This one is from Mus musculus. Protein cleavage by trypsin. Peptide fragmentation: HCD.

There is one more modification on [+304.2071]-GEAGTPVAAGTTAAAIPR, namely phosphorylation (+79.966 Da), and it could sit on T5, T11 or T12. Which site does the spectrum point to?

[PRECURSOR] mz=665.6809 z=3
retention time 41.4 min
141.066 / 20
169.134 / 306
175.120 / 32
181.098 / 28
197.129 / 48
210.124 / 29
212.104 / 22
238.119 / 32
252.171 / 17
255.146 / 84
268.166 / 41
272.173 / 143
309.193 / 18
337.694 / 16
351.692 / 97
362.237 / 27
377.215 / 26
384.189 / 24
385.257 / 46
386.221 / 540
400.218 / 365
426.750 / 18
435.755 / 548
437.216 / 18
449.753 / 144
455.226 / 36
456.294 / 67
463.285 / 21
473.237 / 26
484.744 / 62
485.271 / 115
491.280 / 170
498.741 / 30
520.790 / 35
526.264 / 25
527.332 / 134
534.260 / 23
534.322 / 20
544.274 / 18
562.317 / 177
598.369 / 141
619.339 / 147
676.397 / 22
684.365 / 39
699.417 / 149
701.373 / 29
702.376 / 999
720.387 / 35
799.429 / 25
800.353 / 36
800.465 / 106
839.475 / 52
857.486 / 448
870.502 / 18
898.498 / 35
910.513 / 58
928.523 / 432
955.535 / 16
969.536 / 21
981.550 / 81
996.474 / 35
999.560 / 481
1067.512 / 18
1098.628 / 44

With the modification at T5, the peptide reads [+304.2071]-GEAGT[+79.9663]PVAAGTTAAAIPR. T5 accounts for y9 at 857.486, y10 at 928.523 and y11 at 999.560, which T11 cannot do. Compatible with y9 at 857.486, y10 at 928.523 and y11 at 999.560: T5. Not compatible: T12.

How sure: high
Peak labels: 169.134 (internal PV-CO) | 175.120 (y1) | 197.129 (internal PV) | 255.146 (y2-NH3) | 268.166 (internal PVA) | 272.173 (y2) | 362.237 (b1) | 385.257 (y3) | 456.294 (y4) | 463.285 (a2) | 491.280 (b2) | 527.332 (y5) | 534.322 (a3) | 562.317 (b3) | 598.369 (y6) | 619.339 (b4) | 699.417 (y7) | 702.376 (b5-H3PO4) | 799.429 (b6-H3PO4) | 800.353 (b5) | 800.465 (y8) | 839.475 (y9-H2O) | 857.486 (y9) | 898.498 (b7-H3PO4) | 910.513 (y10-H2O) | 928.523 (y10) | 969.536 (b8-H3PO4) | 981.550 (y11-H2O) | 996.474 (b7) | 999.560 (y11) | 1067.512 (b8) | 1098.628 (y12)